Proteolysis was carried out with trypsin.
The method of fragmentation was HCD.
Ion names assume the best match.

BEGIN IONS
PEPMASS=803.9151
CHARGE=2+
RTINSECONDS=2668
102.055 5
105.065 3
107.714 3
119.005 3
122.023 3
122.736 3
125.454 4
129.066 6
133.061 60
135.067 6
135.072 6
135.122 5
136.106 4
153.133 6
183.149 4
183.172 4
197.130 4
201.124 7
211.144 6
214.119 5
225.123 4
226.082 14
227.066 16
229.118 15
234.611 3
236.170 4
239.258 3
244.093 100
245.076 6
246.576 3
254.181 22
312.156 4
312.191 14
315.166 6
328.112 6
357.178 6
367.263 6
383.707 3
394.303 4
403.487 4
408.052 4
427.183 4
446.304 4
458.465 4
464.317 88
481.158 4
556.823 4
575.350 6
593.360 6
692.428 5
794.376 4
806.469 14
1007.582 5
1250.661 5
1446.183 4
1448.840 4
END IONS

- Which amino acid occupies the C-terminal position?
  Lysine (K).

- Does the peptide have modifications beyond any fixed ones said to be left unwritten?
  Affirmative: a heavy SILAC label on K14.

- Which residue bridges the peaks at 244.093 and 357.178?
  The separation is 113.085, consistent with leucine or isoleucine (L/I) at residue mass 113.084.

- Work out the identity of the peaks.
  153.133 y1 | 254.181 y2 | 367.263 y3 | 464.317 y4 | 593.360 y5 | 692.428 y6 | 806.469 y7 | 1250.661 y11 | 244.093 b2 | 357.178 b3 | 135.122 y1-H2O | 136.106 y1-NH3 | 236.170 y2-H2O | 446.304 y4-H2O | 575.350 y5-H2O | 226.082 b2-H2O | 227.066 b2-NH3 | 183.149 internal-PL-CO | 201.124 internal-TV | 211.144 internal-PL | 214.119 internal-VN | 229.118 internal-LD | 245.076 internal-DE | 312.191 internal-PLT | 315.166 internal-TVN | 102.055 E immonium

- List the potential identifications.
  DQLDETVNVEPLTK[+6.0201]
How sure: confident

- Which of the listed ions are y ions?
  y1, y2, y3, y4, y5, y6, y7 and y11.

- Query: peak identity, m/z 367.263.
  At m/z 367.263 the ion is y3, which denotes the last 3 residues (LTK), charge 1+.

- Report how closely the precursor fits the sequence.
  Computed m/z 803.9169, giving -2.3 ppm error.